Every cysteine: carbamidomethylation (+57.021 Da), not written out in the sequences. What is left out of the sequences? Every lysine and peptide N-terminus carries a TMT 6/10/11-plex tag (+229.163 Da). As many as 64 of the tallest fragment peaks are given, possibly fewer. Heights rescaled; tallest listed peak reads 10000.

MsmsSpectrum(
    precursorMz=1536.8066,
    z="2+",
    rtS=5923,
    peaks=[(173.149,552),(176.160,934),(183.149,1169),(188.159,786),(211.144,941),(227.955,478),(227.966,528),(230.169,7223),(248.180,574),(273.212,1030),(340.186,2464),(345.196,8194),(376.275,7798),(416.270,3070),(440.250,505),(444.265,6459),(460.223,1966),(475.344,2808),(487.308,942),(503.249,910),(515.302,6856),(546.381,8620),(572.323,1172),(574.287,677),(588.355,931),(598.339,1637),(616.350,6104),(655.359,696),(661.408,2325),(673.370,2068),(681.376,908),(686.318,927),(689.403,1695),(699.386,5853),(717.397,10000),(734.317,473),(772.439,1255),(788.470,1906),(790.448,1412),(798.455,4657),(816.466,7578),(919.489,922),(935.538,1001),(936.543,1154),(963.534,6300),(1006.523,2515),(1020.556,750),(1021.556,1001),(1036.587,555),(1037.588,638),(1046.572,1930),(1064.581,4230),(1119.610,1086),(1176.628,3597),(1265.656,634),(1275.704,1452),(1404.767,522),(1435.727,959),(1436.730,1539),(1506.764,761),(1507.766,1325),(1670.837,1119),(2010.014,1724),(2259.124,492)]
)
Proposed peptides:
  DVATTVFTPLEYACVGLSEEDAVK (fairly high)
Molecular formula: C131[13C]8H220N28[15N]2O45S | Mass error: +6.8 ppm | Explained intensity: 87% | Cleavages seen: 20 of 23 | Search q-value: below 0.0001 | Protein's organism: Drosophila melanogaster | Residues the ladder does not order: P9-Y12
Explained peaks:
m/z 183.149: internal PL-CO
m/z 211.144: internal PL
m/z 230.169: whole tag
m/z 340.186: internal PLE
m/z 345.196: b1
m/z 376.275: y1
m/z 416.270: a2
m/z 444.265: b2
m/z 475.344: y2
m/z 487.308: a3
m/z 503.249: internal PLEY
m/z 515.302: b3
m/z 546.381: y3
m/z 574.287: internal PLEYA
m/z 588.355: a4
m/z 598.339: b4-H2O
m/z 616.350: b4
m/z 661.408: y4
m/z 689.403: a5
m/z 699.386: b5-H2O
m/z 717.397: b5
m/z 734.317: internal PLEYAC
m/z 772.439: y5-H2O
m/z 788.470: a6
m/z 790.448: y5
m/z 798.455: b6-H2O
m/z 816.466: b6
m/z 919.489: y6
m/z 935.538: a7
m/z 936.543: a7 isotope
m/z 963.534: b7
m/z 1006.523: y7
m/z 1036.587: a8
m/z 1037.588: a8 isotope
m/z 1046.572: b8-H2O
m/z 1064.581: b8
m/z 1119.610: y8
m/z 1176.628: y9
m/z 1275.704: y10
m/z 1435.727: y11
m/z 1436.730: y11 isotope
m/z 1506.764: y12
m/z 1507.766: y12 isotope

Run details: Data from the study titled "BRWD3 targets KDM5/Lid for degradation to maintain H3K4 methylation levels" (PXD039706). Source organism: Drosophila melanogaster. The sample: material: embryos; time: 18-24 h after egg laying; extract: anti-HA immunoprecipitation; mixed conditions: BRWD3-HA IP and Oregon-R control IP, 3 replicates each. Digestion protease: trypsin. The spectra come from Orbitrap Fusion, and fragmentation was by HCD.